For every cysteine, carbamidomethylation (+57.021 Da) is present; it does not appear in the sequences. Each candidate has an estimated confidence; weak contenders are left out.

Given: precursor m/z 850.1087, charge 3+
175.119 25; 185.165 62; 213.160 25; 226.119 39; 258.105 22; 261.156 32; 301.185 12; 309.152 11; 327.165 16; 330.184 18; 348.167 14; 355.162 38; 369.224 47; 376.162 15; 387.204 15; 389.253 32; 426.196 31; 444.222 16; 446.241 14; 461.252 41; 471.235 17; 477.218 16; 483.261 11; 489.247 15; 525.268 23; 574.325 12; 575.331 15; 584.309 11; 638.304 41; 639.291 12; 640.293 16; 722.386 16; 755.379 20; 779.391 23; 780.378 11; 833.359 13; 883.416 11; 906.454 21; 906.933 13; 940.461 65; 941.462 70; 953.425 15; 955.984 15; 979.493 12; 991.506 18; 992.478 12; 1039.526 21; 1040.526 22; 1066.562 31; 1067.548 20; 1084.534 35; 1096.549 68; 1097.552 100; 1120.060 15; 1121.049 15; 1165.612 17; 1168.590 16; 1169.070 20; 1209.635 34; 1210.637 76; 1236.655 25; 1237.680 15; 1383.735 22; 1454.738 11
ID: VLPAGEAVDQNAFAVSKEFADKNK
Est. probability: 0.99
Mods: none; Elemental formula: C113H178N30O37; Monoisotopic mass: 2547.2969 Da; Intensity explained: 33%; Measured neutral mass: 2547.304 Da
Assigned peaks:
| m/z | ion |
|---|---|
| 185.165 | a2 |
| 213.160 | b2 |
| 226.119 | PAG internal |
| 261.156 | y2 |
| 355.162 | PAGE internal |
| 389.253 | y3 |
| 426.196 | PAGEA internal |
| 525.268 | y9-NH3^2 |
| 722.386 | y6 |
| 779.391 | y22^3 |
| 906.454 | y16^2 |
| 955.984 | y17^2 |
| 991.506 | y18^2 |
| 1066.562 | y9 |
| 1084.534 | y20^2 |
| 1120.060 | y21^2 |
| 1165.612 | y10 |
| 1168.590 | y22^2 |
| 1236.655 | y11 |
| 1383.735 | y12 |
Another precursor seems to contribute: GGFGGILGVGQGSQNPPR/2 at m/z 849.44, with y1 175.119, y3 369.224, b5 376.162, b6 489.247, y7 755.379, y9 940.461, y10 1039.526, y11 1096.549, y12 1209.635

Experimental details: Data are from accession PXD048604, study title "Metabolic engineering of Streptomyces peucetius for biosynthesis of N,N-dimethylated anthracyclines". Organism: Streptomyces peucetius subsp. caesius. Peptides were generated by digestion with trypsin. Mass spectrometer Q Exactive HF, fragmentation HCD.